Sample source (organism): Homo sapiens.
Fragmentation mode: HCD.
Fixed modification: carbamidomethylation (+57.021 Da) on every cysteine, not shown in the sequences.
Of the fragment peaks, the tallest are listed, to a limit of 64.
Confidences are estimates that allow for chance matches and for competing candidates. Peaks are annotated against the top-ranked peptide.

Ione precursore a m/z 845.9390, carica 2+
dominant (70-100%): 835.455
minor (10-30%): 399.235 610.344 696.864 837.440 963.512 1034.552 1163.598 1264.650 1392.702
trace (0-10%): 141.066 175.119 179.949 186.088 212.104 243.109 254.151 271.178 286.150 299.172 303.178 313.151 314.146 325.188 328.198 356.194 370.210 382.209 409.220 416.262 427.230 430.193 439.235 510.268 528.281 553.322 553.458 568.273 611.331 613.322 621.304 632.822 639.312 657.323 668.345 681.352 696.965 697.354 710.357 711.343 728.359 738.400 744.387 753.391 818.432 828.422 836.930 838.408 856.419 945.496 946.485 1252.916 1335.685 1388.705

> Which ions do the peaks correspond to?
175.119 y1 | 303.178 y2 | 416.262 y3 | 553.322 y4 | 610.344 y5 | 738.400 y6 | 835.455 y7 | 963.512 y8 | 1034.552 y9 | 1163.598 y10 | 1264.650 y11 | 632.822 y11 2+ | 1335.685 y12 | 668.345 y12 2+ | 1392.702 y13 | 696.864 y13 2+ | 753.391 y14 2+ | 186.088 b3 | 299.172 b4 | 356.194 b5 | 427.230 b6 | 528.281 b7 | 657.323 b8 | 728.359 b9 | 856.419 b10 | 1388.705 b15 | 286.150 y2-NH3 | 399.235 y3-NH3 | 818.432 y7-NH3 | 946.485 y8-NH3 | 744.387 y14-H2O 2+ | 409.220 b6-H2O | 510.268 b7-H2O | 639.312 b8-H2O | 710.357 b9-H2O | 838.408 b10-H2O | 271.178 a4 | 328.198 a5 | 828.422 a10 | 836.930 precursor-H2O 2+ | 430.193 TEAQ internal

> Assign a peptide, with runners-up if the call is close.
GGALGATEAQPQGHLQR (very high)

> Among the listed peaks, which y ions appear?
y1, y2, y3, y4, y5, y6, y7, y8, y9, y10, y11, y12, y13 and y14.

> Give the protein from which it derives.
Class A basic helix-loop-helix protein 15 (BHLHA15, Q7RTS1), residues 161 to 177.

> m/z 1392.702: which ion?
The peak at m/z 1392.702 is assigned to y13, which represents the last 13 residues (GATEAQPQGHLQR), charge 1+.